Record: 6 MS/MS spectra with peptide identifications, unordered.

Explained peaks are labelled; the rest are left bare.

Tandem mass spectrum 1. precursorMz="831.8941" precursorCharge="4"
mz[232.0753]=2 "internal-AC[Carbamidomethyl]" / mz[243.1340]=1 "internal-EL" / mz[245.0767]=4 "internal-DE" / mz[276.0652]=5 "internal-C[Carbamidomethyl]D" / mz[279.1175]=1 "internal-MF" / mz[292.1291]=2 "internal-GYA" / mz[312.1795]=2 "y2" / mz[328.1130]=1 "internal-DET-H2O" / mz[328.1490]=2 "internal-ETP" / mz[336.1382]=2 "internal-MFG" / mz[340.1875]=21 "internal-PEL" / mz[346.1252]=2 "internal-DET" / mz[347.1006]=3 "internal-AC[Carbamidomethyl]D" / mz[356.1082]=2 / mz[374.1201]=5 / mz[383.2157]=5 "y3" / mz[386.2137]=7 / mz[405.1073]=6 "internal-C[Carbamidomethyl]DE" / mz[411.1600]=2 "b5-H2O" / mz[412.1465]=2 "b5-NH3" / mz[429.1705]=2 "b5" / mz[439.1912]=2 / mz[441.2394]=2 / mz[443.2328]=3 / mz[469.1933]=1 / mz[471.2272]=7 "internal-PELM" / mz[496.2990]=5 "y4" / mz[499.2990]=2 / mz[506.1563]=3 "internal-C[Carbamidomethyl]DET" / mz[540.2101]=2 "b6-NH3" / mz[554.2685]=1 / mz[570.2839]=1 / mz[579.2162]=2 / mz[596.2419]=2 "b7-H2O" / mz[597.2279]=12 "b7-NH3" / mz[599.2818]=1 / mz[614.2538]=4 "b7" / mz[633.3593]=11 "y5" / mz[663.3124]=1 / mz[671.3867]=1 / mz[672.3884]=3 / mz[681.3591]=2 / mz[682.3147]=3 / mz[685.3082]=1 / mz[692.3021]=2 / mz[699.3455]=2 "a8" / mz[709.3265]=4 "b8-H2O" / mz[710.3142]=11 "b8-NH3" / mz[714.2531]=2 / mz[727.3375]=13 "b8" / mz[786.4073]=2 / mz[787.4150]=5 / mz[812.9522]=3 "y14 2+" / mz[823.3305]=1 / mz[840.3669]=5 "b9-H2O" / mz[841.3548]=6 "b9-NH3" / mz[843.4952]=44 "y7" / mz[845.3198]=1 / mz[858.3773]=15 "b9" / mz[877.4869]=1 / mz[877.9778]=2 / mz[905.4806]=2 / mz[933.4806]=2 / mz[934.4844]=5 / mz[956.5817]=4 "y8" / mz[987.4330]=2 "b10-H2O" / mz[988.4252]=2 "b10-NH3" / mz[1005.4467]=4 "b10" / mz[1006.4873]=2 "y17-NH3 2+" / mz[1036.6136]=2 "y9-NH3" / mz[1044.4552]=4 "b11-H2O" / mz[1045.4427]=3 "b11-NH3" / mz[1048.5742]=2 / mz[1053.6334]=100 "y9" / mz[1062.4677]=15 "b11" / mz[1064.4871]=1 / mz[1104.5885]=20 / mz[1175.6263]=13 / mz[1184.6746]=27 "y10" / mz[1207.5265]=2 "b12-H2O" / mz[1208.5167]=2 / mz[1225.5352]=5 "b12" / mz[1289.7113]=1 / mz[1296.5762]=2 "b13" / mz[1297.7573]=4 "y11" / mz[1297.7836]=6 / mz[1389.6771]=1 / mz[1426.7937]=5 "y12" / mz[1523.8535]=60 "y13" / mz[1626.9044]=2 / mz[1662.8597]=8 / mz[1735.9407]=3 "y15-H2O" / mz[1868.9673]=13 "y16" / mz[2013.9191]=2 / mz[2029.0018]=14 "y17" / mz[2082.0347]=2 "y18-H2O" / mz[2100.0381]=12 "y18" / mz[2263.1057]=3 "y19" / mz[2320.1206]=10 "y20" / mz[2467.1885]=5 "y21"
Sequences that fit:
  QGAGDQGLMFGYAC[Carbamidomethyl]DETPELMPLPIHLAHR - 99%
Monoisotopic mass: 3323.5526 Da
Precursor mass error: -1.6 ppm
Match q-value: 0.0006
Species: Streptomyces rimosus
Order not fixed by the main ion series: Q1-D5, Q6-G7, D15-E16, P24-I25, H29-R30

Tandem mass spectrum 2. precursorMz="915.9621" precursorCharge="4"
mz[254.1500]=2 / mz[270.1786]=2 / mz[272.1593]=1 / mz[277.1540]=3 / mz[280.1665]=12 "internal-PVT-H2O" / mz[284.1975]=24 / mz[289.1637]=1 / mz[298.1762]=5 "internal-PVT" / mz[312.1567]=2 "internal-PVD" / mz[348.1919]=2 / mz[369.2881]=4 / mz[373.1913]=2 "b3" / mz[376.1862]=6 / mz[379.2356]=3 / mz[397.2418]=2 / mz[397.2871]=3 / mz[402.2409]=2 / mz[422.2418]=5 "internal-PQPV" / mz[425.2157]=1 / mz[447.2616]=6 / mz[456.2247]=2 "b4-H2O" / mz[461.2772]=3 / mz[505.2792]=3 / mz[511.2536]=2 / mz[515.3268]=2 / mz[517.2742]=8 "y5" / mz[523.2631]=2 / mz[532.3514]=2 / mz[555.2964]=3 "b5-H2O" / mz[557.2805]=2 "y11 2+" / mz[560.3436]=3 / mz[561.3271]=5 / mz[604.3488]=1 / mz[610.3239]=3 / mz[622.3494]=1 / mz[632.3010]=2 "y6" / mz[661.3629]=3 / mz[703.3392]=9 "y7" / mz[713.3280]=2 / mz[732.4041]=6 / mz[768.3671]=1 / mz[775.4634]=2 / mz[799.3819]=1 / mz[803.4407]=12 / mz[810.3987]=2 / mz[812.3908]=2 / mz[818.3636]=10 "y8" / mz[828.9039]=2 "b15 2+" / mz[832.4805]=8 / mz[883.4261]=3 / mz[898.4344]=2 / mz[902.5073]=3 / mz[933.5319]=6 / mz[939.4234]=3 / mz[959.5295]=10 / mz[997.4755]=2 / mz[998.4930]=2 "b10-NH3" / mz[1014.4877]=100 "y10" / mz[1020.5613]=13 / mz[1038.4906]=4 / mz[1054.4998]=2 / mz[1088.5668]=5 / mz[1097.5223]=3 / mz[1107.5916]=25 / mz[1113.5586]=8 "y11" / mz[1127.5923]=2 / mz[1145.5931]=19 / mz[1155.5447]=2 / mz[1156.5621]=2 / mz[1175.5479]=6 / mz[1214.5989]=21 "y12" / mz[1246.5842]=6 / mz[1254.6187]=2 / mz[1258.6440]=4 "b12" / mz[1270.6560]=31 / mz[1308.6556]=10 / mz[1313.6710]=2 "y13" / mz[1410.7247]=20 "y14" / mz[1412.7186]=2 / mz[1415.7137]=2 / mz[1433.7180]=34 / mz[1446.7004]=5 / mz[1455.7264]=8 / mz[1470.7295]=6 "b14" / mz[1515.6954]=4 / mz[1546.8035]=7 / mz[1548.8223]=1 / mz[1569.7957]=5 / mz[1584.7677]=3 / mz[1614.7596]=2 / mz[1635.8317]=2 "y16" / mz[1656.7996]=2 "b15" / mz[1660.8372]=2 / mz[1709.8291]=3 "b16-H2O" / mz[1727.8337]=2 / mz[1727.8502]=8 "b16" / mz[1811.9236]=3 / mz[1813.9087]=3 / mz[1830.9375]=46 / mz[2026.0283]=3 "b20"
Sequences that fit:
  IVC[Carbamidomethyl]TVTGNGLKDPDWAVAGAPQPVTVPVDADAAAER - 90%
Monoisotopic mass: 3659.8254 Da
Precursor mass error: -1.7 ppm
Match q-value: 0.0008
Species: Streptomyces rimosus
Order not fixed by the main ion series: I1-C3, T4-D12, P13-D14, V17-A20, P21-Q22, P27-V28, A32-R36

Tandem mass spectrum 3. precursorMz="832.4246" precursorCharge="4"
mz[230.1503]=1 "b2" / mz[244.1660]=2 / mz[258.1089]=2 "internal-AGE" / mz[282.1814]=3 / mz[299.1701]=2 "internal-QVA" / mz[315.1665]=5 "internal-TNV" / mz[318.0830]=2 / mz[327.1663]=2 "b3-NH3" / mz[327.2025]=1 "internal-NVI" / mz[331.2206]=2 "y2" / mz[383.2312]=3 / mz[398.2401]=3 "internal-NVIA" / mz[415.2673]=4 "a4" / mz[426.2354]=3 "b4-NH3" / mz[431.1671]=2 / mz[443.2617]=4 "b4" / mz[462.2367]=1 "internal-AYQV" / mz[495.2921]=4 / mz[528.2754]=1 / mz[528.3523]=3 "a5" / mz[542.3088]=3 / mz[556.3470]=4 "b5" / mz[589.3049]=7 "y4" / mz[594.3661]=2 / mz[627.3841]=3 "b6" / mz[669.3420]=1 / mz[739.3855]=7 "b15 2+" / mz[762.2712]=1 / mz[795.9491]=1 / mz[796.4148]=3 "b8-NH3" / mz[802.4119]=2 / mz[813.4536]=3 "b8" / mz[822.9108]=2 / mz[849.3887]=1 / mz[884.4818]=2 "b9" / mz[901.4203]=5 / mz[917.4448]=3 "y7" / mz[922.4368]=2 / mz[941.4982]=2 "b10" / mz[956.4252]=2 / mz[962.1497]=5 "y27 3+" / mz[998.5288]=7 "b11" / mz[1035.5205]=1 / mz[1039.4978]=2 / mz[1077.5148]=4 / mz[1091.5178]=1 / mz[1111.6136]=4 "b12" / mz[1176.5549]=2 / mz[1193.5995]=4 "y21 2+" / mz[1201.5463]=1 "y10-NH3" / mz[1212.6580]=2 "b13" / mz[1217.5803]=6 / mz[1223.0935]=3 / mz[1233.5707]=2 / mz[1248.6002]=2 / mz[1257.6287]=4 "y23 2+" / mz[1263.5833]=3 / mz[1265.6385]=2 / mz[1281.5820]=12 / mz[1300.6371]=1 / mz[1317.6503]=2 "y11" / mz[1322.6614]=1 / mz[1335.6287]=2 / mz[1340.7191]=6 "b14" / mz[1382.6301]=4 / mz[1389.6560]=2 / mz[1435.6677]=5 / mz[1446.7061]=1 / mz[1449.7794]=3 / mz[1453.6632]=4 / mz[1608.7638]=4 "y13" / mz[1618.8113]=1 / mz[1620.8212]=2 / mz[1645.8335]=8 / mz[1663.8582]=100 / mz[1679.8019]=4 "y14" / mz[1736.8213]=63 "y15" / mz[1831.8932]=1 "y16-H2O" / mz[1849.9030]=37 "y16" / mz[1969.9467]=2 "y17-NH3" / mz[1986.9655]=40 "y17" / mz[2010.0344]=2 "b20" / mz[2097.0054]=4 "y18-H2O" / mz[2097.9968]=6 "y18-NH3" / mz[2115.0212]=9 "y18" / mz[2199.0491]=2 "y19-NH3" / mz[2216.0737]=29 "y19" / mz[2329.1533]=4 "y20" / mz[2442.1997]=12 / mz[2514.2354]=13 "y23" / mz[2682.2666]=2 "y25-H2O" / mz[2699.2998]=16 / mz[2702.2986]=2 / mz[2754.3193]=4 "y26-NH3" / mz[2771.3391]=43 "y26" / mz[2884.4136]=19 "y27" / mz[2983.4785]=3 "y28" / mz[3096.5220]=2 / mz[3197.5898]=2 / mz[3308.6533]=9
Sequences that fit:
  KTNVIAGEAGGITQHIGAYQVATEVNDEERR - 99%
Monoisotopic mass: 3325.6651 Da
Precursor mass error: +1.3 ppm
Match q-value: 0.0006
Species: Streptomyces rimosus
Order not fixed by the main ion series: K1-T2, G7-E8, Y19-Q20, V21-E24, V25-D27

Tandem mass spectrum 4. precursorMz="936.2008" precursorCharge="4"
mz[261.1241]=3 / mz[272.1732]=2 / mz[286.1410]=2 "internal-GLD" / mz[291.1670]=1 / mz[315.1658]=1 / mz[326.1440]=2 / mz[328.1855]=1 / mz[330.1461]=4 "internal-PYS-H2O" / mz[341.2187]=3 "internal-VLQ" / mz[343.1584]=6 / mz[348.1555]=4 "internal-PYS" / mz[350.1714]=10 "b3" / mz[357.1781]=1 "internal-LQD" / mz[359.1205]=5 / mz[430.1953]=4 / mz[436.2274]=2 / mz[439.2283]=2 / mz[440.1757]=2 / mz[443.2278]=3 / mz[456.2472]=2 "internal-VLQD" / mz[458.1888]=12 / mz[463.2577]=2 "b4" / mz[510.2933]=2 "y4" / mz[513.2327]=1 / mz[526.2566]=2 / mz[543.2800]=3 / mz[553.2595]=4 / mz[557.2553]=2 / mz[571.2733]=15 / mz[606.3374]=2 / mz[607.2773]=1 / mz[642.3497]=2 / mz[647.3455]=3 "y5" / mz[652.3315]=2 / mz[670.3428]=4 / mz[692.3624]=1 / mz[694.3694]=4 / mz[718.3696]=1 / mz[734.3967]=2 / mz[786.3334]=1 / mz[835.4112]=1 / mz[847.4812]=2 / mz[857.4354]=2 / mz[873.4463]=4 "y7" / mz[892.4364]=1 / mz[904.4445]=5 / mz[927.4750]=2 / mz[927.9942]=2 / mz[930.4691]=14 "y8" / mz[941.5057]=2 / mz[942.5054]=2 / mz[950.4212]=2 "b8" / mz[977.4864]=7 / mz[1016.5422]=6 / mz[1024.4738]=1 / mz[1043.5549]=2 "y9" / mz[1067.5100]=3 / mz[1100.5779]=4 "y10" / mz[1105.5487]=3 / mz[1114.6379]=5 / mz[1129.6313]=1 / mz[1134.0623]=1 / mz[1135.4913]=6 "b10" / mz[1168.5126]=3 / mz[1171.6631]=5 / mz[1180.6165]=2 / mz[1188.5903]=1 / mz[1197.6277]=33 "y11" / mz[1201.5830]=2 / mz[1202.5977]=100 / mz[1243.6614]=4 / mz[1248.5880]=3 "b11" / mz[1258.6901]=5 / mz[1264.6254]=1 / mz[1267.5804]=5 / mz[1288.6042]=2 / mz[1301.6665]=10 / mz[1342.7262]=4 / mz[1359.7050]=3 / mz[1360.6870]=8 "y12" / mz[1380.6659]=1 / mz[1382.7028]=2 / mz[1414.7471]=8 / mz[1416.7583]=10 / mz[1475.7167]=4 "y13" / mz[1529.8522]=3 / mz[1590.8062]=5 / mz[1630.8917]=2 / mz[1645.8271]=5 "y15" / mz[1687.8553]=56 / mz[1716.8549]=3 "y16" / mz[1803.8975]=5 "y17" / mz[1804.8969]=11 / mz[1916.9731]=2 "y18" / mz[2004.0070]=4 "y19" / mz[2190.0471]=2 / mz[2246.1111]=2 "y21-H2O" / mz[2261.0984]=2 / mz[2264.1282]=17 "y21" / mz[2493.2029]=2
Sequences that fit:
  SYVLQDEDGQITEPYSISAGLDYPGIGPEHSYLK - 99%
Monoisotopic mass: 3740.7734 Da
Precursor mass error: +0.2 ppm
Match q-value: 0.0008
Species: Streptomyces rimosus
Order not fixed by the main ion series: S1-V3, Q5-D8, G9-Q10, T12-E13, P14-Y15, G20-L21, P28-E29, S31-K34

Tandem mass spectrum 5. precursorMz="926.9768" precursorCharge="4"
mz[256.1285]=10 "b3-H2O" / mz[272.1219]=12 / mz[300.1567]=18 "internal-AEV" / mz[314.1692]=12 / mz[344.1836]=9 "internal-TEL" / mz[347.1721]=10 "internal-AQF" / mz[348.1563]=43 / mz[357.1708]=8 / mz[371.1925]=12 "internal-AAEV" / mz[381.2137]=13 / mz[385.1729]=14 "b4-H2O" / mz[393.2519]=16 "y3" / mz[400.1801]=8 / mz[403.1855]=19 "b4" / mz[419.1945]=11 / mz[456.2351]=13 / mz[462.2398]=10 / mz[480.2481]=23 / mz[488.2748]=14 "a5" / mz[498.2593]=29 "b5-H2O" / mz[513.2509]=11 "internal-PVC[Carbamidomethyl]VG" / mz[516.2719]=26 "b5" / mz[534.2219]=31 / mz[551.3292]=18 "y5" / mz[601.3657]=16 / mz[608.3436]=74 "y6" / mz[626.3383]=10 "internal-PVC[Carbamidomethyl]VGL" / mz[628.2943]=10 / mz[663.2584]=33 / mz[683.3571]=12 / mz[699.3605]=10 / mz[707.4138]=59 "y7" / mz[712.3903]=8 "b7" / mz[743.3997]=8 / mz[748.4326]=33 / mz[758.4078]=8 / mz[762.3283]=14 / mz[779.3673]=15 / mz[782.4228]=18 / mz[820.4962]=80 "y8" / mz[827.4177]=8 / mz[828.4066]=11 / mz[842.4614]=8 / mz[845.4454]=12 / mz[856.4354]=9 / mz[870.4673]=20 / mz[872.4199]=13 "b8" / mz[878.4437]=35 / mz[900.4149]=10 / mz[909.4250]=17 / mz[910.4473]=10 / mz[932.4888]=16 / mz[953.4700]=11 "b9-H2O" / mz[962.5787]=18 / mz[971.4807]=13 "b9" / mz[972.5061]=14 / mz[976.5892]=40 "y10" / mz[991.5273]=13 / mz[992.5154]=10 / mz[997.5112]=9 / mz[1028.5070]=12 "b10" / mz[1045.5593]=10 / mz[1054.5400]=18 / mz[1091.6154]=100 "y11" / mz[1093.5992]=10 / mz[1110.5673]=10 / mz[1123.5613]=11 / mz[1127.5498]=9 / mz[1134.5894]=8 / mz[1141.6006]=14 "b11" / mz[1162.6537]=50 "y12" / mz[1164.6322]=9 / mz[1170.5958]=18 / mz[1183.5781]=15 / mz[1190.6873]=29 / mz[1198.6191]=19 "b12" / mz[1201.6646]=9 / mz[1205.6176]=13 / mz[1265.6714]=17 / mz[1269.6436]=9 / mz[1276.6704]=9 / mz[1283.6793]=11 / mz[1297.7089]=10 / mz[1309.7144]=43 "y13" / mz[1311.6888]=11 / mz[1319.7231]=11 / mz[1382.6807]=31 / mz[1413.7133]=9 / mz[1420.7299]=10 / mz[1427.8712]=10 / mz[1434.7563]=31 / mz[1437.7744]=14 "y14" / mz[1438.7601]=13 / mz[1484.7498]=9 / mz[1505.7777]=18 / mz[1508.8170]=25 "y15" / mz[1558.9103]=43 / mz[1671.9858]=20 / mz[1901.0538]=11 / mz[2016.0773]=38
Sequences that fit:
  ATTELPVC[Carbamidomethyl]VGLGVSNAEQAAEVAQFADGVIVGSAFVK - 99%
Monoisotopic mass: 3703.8767 Da
Precursor mass error: +0.4 ppm
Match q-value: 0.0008
Species: Streptomyces rimosus
Order not fixed by the main ion series: A1-E4, P6-V7, V13-V22, G28-V29, S33-A34, F35-K37

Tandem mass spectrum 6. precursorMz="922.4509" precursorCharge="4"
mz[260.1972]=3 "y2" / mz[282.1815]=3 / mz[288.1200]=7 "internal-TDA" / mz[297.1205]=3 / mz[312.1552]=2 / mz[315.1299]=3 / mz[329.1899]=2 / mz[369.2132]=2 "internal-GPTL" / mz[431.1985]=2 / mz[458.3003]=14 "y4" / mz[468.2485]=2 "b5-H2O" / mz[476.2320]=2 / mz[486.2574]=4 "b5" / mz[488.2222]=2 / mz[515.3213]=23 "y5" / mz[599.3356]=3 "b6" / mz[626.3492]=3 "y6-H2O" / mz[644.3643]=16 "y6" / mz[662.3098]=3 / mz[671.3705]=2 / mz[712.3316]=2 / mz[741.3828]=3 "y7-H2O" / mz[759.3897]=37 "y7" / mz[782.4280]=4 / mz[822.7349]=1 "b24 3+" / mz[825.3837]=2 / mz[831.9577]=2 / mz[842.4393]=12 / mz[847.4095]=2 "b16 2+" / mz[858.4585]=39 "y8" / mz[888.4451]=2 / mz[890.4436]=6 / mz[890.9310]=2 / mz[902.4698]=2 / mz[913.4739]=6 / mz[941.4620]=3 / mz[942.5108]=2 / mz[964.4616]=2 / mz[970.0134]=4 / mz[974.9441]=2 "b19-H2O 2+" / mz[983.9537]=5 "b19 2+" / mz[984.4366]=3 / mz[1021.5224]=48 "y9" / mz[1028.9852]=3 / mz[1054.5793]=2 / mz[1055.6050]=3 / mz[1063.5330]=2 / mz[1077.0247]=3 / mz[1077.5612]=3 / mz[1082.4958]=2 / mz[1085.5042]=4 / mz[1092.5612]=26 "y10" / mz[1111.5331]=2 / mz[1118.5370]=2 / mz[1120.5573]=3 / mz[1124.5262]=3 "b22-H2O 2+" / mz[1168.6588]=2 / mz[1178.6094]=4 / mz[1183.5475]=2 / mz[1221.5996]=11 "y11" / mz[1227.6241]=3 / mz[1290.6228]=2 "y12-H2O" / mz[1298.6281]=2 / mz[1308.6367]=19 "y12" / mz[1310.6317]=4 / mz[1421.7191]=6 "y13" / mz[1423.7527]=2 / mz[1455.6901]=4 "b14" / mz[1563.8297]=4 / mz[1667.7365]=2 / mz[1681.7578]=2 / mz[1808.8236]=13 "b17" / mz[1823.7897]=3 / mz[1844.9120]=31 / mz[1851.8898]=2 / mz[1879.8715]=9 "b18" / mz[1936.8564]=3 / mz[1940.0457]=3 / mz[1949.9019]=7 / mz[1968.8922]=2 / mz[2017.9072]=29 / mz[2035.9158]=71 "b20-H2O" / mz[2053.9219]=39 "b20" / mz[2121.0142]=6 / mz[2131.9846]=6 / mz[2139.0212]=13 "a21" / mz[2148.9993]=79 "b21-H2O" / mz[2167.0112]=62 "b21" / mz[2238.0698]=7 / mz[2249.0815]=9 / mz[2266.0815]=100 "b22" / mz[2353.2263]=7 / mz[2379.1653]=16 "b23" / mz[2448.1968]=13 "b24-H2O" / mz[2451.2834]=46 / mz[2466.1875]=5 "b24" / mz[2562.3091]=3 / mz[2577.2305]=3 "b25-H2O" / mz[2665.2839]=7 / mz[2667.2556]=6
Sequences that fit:
  VLDSAIANAAHNYDHTDASSLVISEAYVDEGPTLK - 99%
Monoisotopic mass: 3685.7748 Da
Precursor mass error: -0.1 ppm
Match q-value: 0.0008
Species: Streptomyces rimosus
Order not fixed by the main ion series: V1-A5, A7-D14, H15-T16, P32-T33, L34-K35

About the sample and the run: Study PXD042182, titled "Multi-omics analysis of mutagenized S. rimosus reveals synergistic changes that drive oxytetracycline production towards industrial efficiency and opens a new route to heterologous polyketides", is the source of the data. Species sampled: Streptomyces rimosus subsp. rimosus. Digestion: trypsin. Mass spectrometer used: Q Exactive HF. Peaks come from MaxQuant's processed lists, in which most multiply charged fragments are given as 1+.